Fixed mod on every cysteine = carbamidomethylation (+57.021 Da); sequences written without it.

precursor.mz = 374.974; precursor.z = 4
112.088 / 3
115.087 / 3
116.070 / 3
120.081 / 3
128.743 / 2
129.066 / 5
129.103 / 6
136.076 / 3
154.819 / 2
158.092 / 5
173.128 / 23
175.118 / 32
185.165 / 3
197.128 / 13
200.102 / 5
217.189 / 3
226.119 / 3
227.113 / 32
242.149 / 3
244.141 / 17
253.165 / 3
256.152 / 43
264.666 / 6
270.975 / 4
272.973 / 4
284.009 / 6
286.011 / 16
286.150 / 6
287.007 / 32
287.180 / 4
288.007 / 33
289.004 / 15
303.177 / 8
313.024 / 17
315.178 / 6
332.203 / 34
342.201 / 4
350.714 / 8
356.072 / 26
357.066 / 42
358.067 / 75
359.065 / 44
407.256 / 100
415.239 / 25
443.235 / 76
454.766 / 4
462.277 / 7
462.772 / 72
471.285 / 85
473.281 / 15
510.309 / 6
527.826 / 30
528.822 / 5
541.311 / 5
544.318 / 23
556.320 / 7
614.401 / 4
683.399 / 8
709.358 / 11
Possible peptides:
* SRAQLQLRAGLQR (99%)
Modified residues: none
Calculated mass: 1495.8695 Da
Share of listed intensity explained: 54%
Cleavages seen: 11 of 12
Taxon: Homo sapiens
Observed mass: 1495.867 Da
Assigned peaks: 112.088 Imm-R-NH3 | 129.066 internal AG | 158.092 b3^2+ | 175.118 y1 | 200.102 internal AQ | 227.113 b2-NH3 | 242.149 internal QL | 244.141 b2 | 286.150 y2-NH3 | 287.180 a3 | 303.177 y2 | 315.178 b3 | 342.201 b9^3+ | 350.714 y6^2+ | 407.256 y7^2+ | 415.239 a4 | 443.235 b4 | 462.772 y8-NH3^2+ | 471.285 y8^2+ | 473.281 y4 | 527.826 y9^2+ | 541.311 b10^2+ | 544.318 y5 | 556.320 b5 | 683.399 y6-NH3

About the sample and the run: The sample analysed here came from Homo sapiens. Enzyme used for proteolysis: trypsin. For these spectra the fragmentation method was HCD.